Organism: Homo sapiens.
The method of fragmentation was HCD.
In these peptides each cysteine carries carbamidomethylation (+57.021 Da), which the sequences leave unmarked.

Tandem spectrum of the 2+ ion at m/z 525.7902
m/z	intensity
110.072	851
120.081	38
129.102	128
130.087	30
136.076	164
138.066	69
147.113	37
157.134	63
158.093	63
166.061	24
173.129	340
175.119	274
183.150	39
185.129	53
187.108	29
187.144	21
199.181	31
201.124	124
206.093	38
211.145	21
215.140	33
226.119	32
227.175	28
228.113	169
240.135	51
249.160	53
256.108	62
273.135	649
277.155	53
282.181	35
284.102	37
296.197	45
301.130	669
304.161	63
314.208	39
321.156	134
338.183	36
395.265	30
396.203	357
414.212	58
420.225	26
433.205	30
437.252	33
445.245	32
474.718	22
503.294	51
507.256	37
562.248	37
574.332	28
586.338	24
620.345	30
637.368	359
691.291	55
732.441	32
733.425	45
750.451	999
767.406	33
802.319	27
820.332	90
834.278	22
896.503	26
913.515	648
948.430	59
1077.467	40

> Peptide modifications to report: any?
Nope.

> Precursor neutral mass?
Using (m/z − 1.00728) × 2, the mass is 1049.566 Da.

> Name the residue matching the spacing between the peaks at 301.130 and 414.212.
The two peaks differ by 113.082; this matches leucine or isoleucine (L/I), residue mass 113.084.

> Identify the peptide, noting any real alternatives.
HYLLSVYR
Confidence in the match: 0.99
Other possibilities: none close

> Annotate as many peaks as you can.
ion	m/z
imm H	110.072
imm Y	136.076
y1-NH3	158.093
LS-CO internal	173.129
y1	175.119
SV internal	187.108
LL-CO internal	199.181
LS internal	201.124
LL internal	227.175
YL-CO internal	249.160
a2	273.135
YL internal	277.155
LLS-H2O internal	296.197
b2	301.130
LLS internal	314.208
y2-NH3	321.156
y2	338.183
b3-H2O	396.203
b3	414.212
y3-NH3	420.225
y3	437.252
y4-NH3	507.256
y5-NH3	620.345
y5	637.368
y6-H2O	732.441
y6-NH3	733.425
y6	750.451
y7	913.515

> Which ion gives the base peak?
The ion y6 gives the peak at m/z 750.451; it corresponds to the last 6 residues (LLSVYR), charge 1+.

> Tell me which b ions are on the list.
b2 and b3.

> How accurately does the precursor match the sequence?
m/z (calc) = 525.7902; error = 0.0 ppm.